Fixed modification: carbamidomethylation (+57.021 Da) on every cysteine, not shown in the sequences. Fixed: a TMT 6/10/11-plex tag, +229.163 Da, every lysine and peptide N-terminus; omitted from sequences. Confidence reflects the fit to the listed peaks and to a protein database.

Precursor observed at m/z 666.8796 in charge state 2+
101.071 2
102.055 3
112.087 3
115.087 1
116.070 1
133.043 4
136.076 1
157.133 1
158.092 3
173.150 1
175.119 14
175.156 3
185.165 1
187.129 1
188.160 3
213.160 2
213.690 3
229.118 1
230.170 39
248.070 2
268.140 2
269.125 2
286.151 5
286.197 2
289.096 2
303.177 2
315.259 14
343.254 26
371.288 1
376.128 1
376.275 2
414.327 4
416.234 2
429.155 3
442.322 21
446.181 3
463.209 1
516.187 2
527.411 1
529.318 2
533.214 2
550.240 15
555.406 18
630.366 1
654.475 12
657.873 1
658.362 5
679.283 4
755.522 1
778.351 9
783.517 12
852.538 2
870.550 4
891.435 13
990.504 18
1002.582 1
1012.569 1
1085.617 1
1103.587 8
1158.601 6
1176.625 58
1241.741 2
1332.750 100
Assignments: 175.119 is y1+ +R, 303.177 is y2+ +Q, 463.209 is y3+ +C, 550.240 is y4+ +S, 679.283 is y5+ +E, 778.351 is y6+ +V, 891.435 is y7+ +I, 990.504 is y8+ +V, 343.254 is b1+ +L, 442.322 is b2+ +V, 555.406 is b3+ +I, 654.475 is b4+ +V, 783.517 is b5+ +E, 870.550 is b6+ +S, 158.092 is y1-NH3+, 286.151 is y2-NH3+, 446.181 is y3-NH3+, 533.214 is y4-NH3+, 852.538 is b6-H2O+, 1012.569 is b7-H2O+, 315.259 is a1+, 414.327 is a2+, 527.411 is a3+, 755.522 is a5+, 657.873 is p-H2O++, 658.362 is p-NH3++, 1332.750 is p+, 185.165 is internal-VI-CO, 213.160 is internal-VI, 229.118 is internal-VE, 248.070 is internal-SC, 289.096 is internal-CQ, 376.128 is internal-SCQ, 101.071 is immonium Q, 102.055 is immonium E, 112.087 is immonium R-NH3, 133.043 is immonium C(cam), 230.170 is whole tag
Top hit: LVIVESCQR
Assignment confidence: firm
Other possibilities: n/a
Modifications: only the fixed ones
Molecular formula: C54[13C]4H102N15[15N]O17S
Monoisotopic mass: 1331.7434 Da
Explained intensity: 77%
Bond coverage: 8 of 8
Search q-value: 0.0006
Order taken from the database: none

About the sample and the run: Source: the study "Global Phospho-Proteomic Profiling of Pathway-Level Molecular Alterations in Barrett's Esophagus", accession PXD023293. The sample derives from Homo sapiens. Sample conditions: material: esophageal biopsy; multiplexed: Barrett's esophagus, paired adjacent normal and non-Barrett's control biopsies. Peptides were produced with trypsin as the protease. Acquisition was done on Q Exactive HF-X. These are deconvoluted peaks, so an ion of higher charge, the precursor included, can appear at its 1+ m/z.